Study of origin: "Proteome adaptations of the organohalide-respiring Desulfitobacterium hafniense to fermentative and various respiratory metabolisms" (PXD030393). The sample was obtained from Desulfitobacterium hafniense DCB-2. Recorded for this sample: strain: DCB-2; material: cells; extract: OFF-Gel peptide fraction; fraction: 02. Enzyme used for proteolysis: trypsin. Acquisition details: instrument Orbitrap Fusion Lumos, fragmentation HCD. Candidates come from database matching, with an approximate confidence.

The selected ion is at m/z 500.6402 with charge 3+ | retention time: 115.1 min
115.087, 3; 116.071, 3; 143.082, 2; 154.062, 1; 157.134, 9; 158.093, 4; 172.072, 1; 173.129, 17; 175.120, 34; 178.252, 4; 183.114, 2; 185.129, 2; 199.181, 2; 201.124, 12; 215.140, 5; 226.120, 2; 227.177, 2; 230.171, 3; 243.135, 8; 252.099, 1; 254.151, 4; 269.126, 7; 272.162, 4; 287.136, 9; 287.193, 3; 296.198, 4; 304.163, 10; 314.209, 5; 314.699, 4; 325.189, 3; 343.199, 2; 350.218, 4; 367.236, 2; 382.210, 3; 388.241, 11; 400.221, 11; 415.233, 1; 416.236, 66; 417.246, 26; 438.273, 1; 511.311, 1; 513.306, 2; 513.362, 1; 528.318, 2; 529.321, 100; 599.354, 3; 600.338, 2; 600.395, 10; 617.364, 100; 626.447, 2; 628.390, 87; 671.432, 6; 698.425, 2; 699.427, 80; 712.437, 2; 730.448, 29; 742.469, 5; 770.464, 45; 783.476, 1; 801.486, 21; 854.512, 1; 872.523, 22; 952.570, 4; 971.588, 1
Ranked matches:
1. (+229.16)-GEIVAAISILER 0.99
Calculated mass: 1498.8922 Da | Error: +4.4 ppm | Explained intensity: 95% | Backbone bonds with an ion: 10 of 11 | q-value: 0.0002 | From protein: Methicillin resistance protein (Dhaf_4843, B8FZ86) | Residues the ladder does not order: S8-I9
Marked peaks: 175.120 (y1); 304.163 (y2); 417.246 (y3); 617.364 (y5); 730.448 (y6); 801.486 (y7); 872.523 (y8); 971.588 (y9); 287.193 (b1); 416.236 (b2); 529.321 (b3); 628.390 (b4); 699.427 (b5); 770.464 (b6); 158.093 (y1-17); 287.136 (y2-17); 400.221 (y3-17); 513.306 (y4-17); 599.354 (y5-18); 600.338 (y5-17); 712.437 (y6-18); 783.476 (y7-18); 854.512 (y8-18); 511.311 (b3-18); 952.570 (b8-18); 388.241 (a2); 600.395 (a4); 671.432 (a5); 742.469 (a6); 115.087 (internal AA-28); 143.082 (internal AA); 157.134 (internal AI-28); 173.129 (internal IS-28); 183.114 (internal IS-18); 185.129 (internal AI); 199.181 (internal IL-28); 201.124 (internal IS); 215.140 (internal EI-28); 227.177 (internal IL); 243.135 (internal EI); 254.151 (internal AIS-18); 272.162 (internal AIS); 296.198 (internal ISI-18); 314.209 (internal ISI); 343.199 (internal AAIS); 230.171 (cleaved tag)